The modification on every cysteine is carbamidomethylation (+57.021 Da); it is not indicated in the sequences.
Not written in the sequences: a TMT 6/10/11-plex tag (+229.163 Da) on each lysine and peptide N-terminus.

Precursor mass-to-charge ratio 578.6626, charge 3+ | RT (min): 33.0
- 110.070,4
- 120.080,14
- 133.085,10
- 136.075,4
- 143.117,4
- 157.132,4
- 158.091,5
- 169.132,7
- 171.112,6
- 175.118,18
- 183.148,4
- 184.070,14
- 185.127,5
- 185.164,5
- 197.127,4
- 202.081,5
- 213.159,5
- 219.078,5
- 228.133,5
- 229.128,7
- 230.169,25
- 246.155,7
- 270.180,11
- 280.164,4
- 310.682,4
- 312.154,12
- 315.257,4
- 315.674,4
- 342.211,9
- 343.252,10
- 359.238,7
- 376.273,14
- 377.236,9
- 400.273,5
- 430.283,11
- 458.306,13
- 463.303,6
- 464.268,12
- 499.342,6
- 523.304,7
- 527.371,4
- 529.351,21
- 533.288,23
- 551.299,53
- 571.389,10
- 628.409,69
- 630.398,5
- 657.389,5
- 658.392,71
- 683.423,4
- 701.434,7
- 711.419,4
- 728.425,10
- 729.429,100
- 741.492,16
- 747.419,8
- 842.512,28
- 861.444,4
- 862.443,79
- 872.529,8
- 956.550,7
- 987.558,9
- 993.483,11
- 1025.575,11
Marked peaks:
175.118 y(1) +R
246.155 y(2) +A
359.238 y(3) +L
458.306 y(4) +V
571.389 y(5) +L
628.409 y(6) +G
741.492 y(7) +L
872.529 y(8) +M
987.558 y(9) +D
377.236 b(1) +F
464.268 b(2) +S
551.299 b(3) +S
747.419 b(5) +PV
862.443 b(6) +D
993.483 b(7) +M
158.091 y(1)-NH3
229.128 y(2)-NH3
342.211 y(3)-NH3
533.288 b(3)-H2O
523.304 a(3)
143.117 internal LG-CO
157.132 internal LA-CO
169.132 internal PV-CO
171.112 internal LG
185.127 internal LA
185.164 internal LV-CO
197.127 internal PV
213.159 internal LV
270.180 internal GLV
312.154 internal PVD
120.080 imm F
230.169 cleaved tag
First choice: FSSPVDMLGLVLAR, secure, 99%
Modifications: only the fixed ones
Calculated monoisotopic mass: 1732.9749 Da
Mass error: -5.1 ppm
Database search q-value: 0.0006
Measured neutral mass: 1732.966 Da
Order taken from the database: P4-V5

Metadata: Digestion of the proteins employed trypsin. Frag. method: HCD.